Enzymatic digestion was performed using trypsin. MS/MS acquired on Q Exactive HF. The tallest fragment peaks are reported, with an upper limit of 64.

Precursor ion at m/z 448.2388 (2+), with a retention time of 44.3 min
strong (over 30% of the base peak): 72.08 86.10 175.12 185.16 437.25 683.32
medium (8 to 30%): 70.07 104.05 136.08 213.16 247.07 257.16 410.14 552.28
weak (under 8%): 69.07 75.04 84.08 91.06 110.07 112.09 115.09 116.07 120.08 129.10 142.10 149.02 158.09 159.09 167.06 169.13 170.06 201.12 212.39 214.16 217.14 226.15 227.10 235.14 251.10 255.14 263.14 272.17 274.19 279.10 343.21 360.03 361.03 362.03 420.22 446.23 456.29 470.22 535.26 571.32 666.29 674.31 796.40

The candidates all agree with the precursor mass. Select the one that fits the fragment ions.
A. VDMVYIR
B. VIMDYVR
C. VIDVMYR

(B)

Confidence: 99%
Ions assigned:
imm. V: 72.08
imm. L/I: 86.10
imm. M: 104.05
imm. R-NH3: 112.09
imm. Y: 136.08
y1-NH3+: 158.09
y1+: 175.12
a2+: 185.16
b2+: 213.16
YV-CO internal: 235.14
MD internal: 247.07
DY-CO internal: 251.10
y2-NH3+: 257.16
YV internal: 263.14
y2+: 274.19
DY internal: 279.10
MDY internal: 410.14
y3-NH3+: 420.22
y3+: 437.25
y4+: 552.28
y5-NH3+: 666.29
y5+: 683.32
y6+: 796.40
Further peaks fit a co-eluting peptide: KPEDFGVDIAPR, charge 3, m/z 448.57; its peaks: b2+ 226.15, y2+ 272.17, y3+ 343.21, y4+ 456.29, b4+ 470.22, y5+ 571.32, b6+ 674.31